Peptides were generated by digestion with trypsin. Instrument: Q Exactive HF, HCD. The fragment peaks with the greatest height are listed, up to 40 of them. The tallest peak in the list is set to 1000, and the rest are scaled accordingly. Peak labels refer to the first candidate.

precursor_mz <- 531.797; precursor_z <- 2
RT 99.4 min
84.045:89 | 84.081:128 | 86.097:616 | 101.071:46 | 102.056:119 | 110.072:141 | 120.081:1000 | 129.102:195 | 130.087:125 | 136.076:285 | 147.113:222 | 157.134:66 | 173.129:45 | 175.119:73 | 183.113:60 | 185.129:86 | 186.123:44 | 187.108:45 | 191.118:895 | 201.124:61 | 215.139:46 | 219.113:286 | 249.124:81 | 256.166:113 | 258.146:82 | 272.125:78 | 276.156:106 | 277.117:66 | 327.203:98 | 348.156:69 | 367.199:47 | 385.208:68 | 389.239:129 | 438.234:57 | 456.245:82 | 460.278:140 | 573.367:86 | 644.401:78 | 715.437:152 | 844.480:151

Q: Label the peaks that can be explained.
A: 147.113 (y1), 276.156 (y2), 389.239 (y3), 460.278 (y4), 573.367 (y5), 644.401 (y6), 715.437 (y7), 844.480 (y8), 219.113 (b2), 348.156 (b3), 129.102 (y1-H2O), 130.087 (y1-NH3), 258.146 (y2-H2O), 191.118 (a2), 157.134 (internal AL-CO), 185.129 (internal AL), 249.124 (internal FE-CO), 256.166 (internal AAL), 272.125 (internal EAA), 277.117 (internal FE), 327.203 (internal AALA), 385.208 (internal EAAL), 84.045 (imm. E-H2O), 84.081 (imm. K-NH3), 86.097 (imm. L/I), 102.056 (imm. E), 120.081 (imm. F)

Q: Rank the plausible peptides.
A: {"AFEAALALEK": "near certain"}